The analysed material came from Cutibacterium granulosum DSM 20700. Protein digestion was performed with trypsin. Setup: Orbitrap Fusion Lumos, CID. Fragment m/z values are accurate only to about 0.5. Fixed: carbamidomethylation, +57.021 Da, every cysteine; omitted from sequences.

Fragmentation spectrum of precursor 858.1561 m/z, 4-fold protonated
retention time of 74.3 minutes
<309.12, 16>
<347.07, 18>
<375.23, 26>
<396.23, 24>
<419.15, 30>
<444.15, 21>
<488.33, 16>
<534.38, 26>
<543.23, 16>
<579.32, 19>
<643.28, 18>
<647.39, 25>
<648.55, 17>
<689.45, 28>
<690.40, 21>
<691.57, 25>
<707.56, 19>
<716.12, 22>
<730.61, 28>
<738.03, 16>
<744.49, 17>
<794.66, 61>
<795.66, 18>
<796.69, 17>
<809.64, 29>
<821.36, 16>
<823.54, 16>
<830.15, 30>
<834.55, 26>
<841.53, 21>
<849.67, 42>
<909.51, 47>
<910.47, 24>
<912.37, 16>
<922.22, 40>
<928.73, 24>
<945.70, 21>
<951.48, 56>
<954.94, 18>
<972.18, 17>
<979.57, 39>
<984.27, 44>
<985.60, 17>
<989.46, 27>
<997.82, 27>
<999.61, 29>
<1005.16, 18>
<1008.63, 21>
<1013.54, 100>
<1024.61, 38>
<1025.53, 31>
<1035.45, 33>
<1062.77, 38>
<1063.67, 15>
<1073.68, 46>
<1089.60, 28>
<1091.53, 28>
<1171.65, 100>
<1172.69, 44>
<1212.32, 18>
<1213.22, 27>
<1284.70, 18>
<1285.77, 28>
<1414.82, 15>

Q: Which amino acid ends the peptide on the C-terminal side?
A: R, that is, arginine.

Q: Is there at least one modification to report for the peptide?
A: Nope.

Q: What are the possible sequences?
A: TGSFSVQYHPDAAAGPHDAVHLFDDFIDLMR, high

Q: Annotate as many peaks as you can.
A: b(4)-H2O+ = 375.23, y(4)+ = 534.38, b(6)+ = 579.32, y(5)+ = 647.39, b(7)-H2O+ = 689.45, b(7)+ = 707.56, y(20)+++ = 738.03, y(7)+ = 909.51, y(7)+ 13C = 910.47, y(25)+++ = 951.48, a(9)+ = 979.57, y(26)+++ = 984.27, b(9)-H2O+ = 989.46, y(17)++ = 999.61, b(20)++ = 1005.16, y(27)+++ = 1013.54, y(8)+ = 1024.61, y(8)+ 13C = 1025.53, y(18)++ = 1035.45, b(21)++ = 1073.68, y(29)+++ = 1091.53, y(9)+ = 1171.65, y(9)+ 13C = 1172.69, y(22)++ = 1212.32, y(10)+ = 1284.70, b(14)-H2O+ = 1414.82

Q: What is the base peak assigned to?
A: m/z 1013.54 is assigned as y(27)+++, that is, the last 27 residues (SVQYHPDAAAGPHDAVHLFDDFIDLMR), charge 3+.

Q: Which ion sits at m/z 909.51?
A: The ion observed at m/z 909.51 is y(7)+. It represents the last 7 residues (DFIDLMR), charge 1+.